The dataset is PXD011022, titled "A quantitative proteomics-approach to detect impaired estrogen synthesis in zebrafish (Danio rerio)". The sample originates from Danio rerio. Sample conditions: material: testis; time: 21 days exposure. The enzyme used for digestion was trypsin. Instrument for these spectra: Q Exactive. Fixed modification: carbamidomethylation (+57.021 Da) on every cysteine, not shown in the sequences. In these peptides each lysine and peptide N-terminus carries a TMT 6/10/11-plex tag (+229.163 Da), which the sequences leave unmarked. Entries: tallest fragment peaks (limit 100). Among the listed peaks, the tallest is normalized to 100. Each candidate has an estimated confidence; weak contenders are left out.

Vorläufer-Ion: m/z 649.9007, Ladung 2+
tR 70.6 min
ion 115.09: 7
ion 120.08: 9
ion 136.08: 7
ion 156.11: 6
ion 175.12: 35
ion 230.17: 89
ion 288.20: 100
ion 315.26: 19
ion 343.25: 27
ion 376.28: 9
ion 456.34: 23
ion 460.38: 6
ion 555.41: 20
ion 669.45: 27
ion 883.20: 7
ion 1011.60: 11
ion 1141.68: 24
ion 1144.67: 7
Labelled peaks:
175.12: y1 +R
288.20: y2 +L
343.25: b1 +L
456.34: b2 +I
555.41: b3 +V
669.45: b4 +N
1011.60: b7 +LND
315.26: a1
230.17: cleaved tag
Peptide matches:
#1 LIVNLNDLR - 0.70
#2 LIVNINDLR - 0.30
Precursor neutral mass: 1297.787 Da